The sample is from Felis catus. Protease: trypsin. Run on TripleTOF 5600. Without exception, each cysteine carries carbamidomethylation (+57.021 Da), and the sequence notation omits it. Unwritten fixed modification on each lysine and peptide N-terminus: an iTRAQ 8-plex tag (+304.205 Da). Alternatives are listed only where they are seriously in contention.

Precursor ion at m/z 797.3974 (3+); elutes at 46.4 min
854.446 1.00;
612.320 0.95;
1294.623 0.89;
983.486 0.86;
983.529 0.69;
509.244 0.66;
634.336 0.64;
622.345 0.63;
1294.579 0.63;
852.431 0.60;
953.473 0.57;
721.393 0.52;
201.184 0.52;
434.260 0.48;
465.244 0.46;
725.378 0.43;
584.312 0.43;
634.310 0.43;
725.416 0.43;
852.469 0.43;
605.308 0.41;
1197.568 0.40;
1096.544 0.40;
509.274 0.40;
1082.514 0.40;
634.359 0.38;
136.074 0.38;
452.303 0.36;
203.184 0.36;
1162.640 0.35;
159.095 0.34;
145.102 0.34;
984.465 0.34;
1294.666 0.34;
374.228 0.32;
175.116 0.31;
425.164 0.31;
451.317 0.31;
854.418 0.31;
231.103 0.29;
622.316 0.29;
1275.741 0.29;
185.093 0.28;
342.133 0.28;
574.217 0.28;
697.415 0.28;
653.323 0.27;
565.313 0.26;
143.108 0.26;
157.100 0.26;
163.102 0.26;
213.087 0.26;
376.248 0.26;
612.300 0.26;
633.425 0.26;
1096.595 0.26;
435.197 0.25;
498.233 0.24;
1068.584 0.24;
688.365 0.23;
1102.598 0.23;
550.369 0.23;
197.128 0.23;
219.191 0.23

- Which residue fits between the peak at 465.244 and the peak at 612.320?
  A residue mass of 147.068, that of phenylalanine (F), matches the observed gap of 147.076.

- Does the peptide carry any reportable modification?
  Negative.

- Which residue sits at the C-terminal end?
  Residue: arginine (R).

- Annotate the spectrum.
  m/z 175.116: y1
m/z 509.244: y4
m/z 622.316: y5
m/z 721.393: y6
m/z 852.431: y7
m/z 953.473: y8
m/z 1082.514: y9
m/z 1197.568: y10
m/z 1294.623: y11
m/z 465.244: b1
m/z 612.320: b2
m/z 725.378: b3
m/z 854.446: b4
m/z 983.486: b5
m/z 1096.544: b6
m/z 435.197: y3-NH3
m/z 605.308: y5-NH3
m/z 584.312: a2
m/z 697.415: a3
m/z 574.217: PDETM internal
m/z 136.074: imm. Y

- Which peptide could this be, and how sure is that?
  1. CFIEEIPDETMVIGNYR, almost certain

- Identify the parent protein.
  GOLD domain-containing protein (TMED9, A0ABI7ZJ29), residues 72 to 88; it is shared, with other genes numbering 1.

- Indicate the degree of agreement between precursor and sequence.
  The m/z should be 797.3940 in theory, so the error is +4.3 ppm.

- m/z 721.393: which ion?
  That peak, m/z 721.393, is y6: the last 6 residues (VIGNYR), charge 1+.